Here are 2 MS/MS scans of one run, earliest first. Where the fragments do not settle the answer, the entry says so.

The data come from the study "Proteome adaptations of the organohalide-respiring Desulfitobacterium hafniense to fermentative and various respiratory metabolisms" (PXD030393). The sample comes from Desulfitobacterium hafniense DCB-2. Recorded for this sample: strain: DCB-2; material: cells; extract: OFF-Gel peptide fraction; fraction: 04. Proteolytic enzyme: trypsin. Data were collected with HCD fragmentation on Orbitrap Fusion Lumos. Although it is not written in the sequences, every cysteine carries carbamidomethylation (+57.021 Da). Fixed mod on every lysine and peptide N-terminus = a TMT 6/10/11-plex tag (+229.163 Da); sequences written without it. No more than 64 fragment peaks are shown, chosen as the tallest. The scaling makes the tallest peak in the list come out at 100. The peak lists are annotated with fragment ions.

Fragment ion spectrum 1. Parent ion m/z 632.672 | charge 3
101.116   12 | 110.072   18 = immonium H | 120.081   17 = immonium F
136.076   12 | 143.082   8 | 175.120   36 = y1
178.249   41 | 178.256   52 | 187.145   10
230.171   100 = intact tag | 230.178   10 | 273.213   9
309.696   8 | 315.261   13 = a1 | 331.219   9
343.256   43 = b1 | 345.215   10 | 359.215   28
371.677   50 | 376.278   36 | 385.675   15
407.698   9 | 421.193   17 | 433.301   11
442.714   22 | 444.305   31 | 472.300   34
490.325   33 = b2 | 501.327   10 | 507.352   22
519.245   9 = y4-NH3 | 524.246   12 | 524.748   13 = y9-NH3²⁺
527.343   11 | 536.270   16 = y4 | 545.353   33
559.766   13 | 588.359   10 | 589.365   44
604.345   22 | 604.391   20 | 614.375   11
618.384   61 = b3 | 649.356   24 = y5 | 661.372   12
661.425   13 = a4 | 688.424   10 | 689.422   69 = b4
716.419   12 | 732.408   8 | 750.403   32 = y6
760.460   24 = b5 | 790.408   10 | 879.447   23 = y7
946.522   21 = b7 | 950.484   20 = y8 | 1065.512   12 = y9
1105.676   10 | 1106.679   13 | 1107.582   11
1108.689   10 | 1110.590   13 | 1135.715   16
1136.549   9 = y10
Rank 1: LFQAAADAETLHAH(ox)R
P(correct): 40%
Alternatives: LFQAAADAETLH(ox)AHR, probability 30%

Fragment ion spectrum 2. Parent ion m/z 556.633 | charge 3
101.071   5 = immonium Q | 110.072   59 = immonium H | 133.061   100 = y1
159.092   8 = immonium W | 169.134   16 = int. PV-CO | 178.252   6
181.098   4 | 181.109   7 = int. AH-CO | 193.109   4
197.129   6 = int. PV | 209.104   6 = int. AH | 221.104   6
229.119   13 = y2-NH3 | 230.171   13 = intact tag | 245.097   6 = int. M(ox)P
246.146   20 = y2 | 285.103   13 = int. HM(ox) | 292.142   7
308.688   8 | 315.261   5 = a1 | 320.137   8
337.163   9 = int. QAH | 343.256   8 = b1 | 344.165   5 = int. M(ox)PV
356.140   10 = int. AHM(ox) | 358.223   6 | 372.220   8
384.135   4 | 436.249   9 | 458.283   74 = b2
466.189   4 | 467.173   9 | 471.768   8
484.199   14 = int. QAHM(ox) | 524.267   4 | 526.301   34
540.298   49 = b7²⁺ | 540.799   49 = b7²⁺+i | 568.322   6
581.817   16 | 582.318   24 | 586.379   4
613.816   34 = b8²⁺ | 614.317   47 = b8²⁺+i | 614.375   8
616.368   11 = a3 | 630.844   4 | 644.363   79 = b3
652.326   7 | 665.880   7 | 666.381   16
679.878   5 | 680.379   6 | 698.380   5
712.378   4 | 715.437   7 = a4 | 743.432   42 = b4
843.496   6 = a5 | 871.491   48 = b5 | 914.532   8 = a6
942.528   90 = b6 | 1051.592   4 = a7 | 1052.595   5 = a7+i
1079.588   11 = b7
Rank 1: IDWVQAHM(ox)PVLN
P(correct): 99%
Elemental formula: C73[13C]4H119N18[15N]O20S; Bonds covered: 10 of 11; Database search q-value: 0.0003